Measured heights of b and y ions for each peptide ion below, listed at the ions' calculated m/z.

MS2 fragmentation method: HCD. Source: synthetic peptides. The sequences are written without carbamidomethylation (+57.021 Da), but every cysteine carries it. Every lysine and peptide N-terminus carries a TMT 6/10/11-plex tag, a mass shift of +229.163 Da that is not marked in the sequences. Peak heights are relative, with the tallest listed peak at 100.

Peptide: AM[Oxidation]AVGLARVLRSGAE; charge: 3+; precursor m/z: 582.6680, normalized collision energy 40
148.060   96% y1, 219.098   36% y2, 276.119   4% y3, 301.207   39% b1, 363.151   10% y4, 444.257   7% y8^2+, 448.243   20% b2, 479.775   12% y9^2+, 508.300   12% b8^2+, 519.280   48% b3
536.317   7% y10^2+, 557.834   3% b9^2+, 564.828   12% y11^2+, 614.362   23% y12^2+, 618.348   12% b4, 632.336   46% y6, 649.881   87% y13^2+, 675.370   26% b5, 731.405   55% y7, 764.453   100% b13^2+
788.454   7% b6

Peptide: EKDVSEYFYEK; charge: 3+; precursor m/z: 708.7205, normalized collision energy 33
359.213   14% b1, 376.276   56% y1, 416.252   100% b3^2+, 465.787   17% b4^2+, 505.318   41% y2, 509.303   17% b5^2+, 573.824   99% b6^2+, 655.356   92% b7^2+, 668.382   61% y3, 728.890   56% b8^2+
810.422   8% b9^2+, 815.450   38% y4, 831.498   7% b3, 874.943   6% b10^2+, 883.474   8% y10^2+, 978.513   21% y5, 1107.556   6% y6, 1146.641   8% b6, 1194.588   8% y7, 1293.656   7% y8
1309.704   7% b7

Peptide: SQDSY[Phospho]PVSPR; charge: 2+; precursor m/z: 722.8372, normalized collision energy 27
175.119   23% y1, 272.172   100% y2, 317.202   11% b1, 359.204   34% y3, 445.261   9% b2, 555.325   19% y5, 560.288   89% b3, 647.320   8% b4, 885.387   62% y7, 890.349   22% b5
1000.414   12% y8, 1086.471   17% b7, 1173.503   18% b8

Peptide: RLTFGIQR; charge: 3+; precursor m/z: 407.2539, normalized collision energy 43
175.119   100% y1, 193.639   45% b1^2+, 300.705   14% b3^2+, 303.178   42% y2, 374.239   9% b4^2+, 386.271   12% b1, 402.750   58% b5^2+, 416.262   20% y3, 459.292   4% b6^2+, 473.283   99% y4
523.321   5% b7^2+, 600.403   3% b3, 620.352   40% y5, 721.399   15% y6, 747.471   5% b4, 804.493   21% b5, 834.483   10% y7

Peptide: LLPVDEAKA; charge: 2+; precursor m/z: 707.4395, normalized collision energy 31
343.254   64% b1, 447.313   6% y2, 456.338   100% b2, 479.774   3% y7^2+, 518.350   13% y3, 536.316   3% y8^2+, 647.393   29% y4, 652.460   3% b4, 662.916   15% b8^2+, 762.419   8% y5
767.486   23% b5, 861.488   3% y6, 896.529   5% b6, 958.541   73% y7, 967.566   2% b7, 1071.625   17% y8

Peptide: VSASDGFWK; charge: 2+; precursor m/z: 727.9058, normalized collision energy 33
329.239   60% b1, 376.276   48% y1, 416.271   22% b2, 487.308   18% b3, 562.355   29% y2, 574.340   12% b4, 689.367   98% b5, 709.423   6% y3, 746.388   12% b6, 766.445   100% y4
881.472   12% y5, 893.457   22% b7, 968.504   19% y6, 1039.541   14% y7, 1079.536   12% b8, 1126.573   56% y8

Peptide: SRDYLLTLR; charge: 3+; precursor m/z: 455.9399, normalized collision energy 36
175.119   100% y1, 237.155   19% b2^2+, 288.203   14% y2, 294.669   93% b3^2+, 317.202   5% b1, 376.200   19% b4^2+, 389.251   60% y3, 432.742   43% b5^2+, 489.285   55% b6^2+, 502.335   98% y4
525.309   2% y8^2+, 539.808   45% b7^2+, 588.330   5% b3, 596.350   17% b8^2+, 615.419   31% y5, 751.394   2% b4, 778.482   31% y6, 864.478   10% b5, 893.509   14% y7, 977.562   5% b6
1078.609   5% b7

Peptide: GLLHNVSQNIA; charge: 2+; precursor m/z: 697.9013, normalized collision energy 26
203.139   1% y2, 317.182   2% y3, 382.734   10% b5^2+, 400.276   1% b2, 432.269   13% b6^2+, 445.241   2% y4, 475.785   7% b7^2+, 513.360   6% b3, 532.273   3% y5, 539.814   12% b8^2+
596.835   100% b9^2+, 650.419   8% b4, 653.377   82% b10^2+, 764.462   9% b5, 863.530   23% b6, 882.443   3% y8, 950.562   10% b7, 1078.621   6% b8, 1192.664   1% b9

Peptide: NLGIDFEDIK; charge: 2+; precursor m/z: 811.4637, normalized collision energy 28
344.213   29% b1, 376.276   30% y1, 457.297   29% b2, 489.360   100% y2, 514.319   12% b3, 604.387   15% y3, 627.403   18% b4, 733.429   9% y4, 742.430   60% b5, 880.498   48% y5
889.498   6% b6, 995.525   17% y6, 1108.609   4% y7, 1133.568   53% b8, 1165.630   20% y8, 1246.652   11% b9, 1278.714   12% y9

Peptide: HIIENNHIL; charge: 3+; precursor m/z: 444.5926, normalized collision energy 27
132.102   7% y1, 184.118   6% b1^2+, 240.660   10% b2^2+, 245.186   11% y2, 297.202   13% b3^2+, 361.724   11% b4^2+, 367.229   100% b1, 382.245   6% y3, 418.745   16% b5^2+, 426.732   7% y7^2+
475.766   37% b6^2+, 480.313   95% b2, 496.288   3% y4, 544.296   42% b7^2+, 593.397   11% b3, 610.331   12% y5, 739.373   35% y6, 836.483   5% b5, 852.457   9% y7, 950.526   23% b6

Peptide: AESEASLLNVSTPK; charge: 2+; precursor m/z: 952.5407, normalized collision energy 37
301.207   12% b1, 376.276   14% y1, 430.250   19% b2, 473.328   100% y2, 517.282   8% b3, 574.376   12% y3, 646.325   26% b4, 661.408   22% y4, 717.362   22% b5, 760.477   8% y5
804.394   40% b6, 874.520   11% y6, 917.478   30% b7, 987.604   7% y7, 1030.562   23% b8, 1100.688   2% y8, 1144.605   23% b9, 1187.720   3% y9, 1243.673   11% b10, 1258.757   2% y10
1330.705   5% b11, 1431.753   2% b12, 1474.831   1% y12

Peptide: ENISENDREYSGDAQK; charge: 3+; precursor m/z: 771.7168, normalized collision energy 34
359.213   25% b1, 376.276   31% y1, 417.730   2% y6^2+, 473.256   15% b2, 499.261   2% y7^2+, 504.334   14% y2, 575.371   100% y3, 586.340   18% b3, 594.296   17% b8^2+, 641.833   80% y9^2+
658.818   9% b9^2+, 673.372   12% b4, 690.398   6% y4, 699.347   3% y10^2+, 740.349   6% b10^2+, 747.420   15% y5, 756.368   28% y11^2+, 783.865   3% b11^2+, 802.414   15% b5, 812.376   4% b12^2+
820.889   5% y12^2+, 834.452   14% y6, 864.405   11% y13^2+, 869.890   75% b13^2+, 905.408   2% b14^2+, 916.457   4% b6, 920.947   4% y14^2+, 969.437   9% b15^2+, 977.969   11% y15^2+, 997.515   6% y7
1031.484   17% b7, 1126.558   4% y8

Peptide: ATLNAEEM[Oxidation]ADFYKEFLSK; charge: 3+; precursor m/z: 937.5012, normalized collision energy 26
376.276   25% y1, 723.460   12% y4, 760.450   100% y8^2+, 980.000   12% b13^2+, 991.521   12% y12^2+, 1044.522   12% b14^2+, 1148.582   12% y15^2+, 1174.598   12% b16^2+, 1255.648   12% y17^2+, 1291.604   25% b10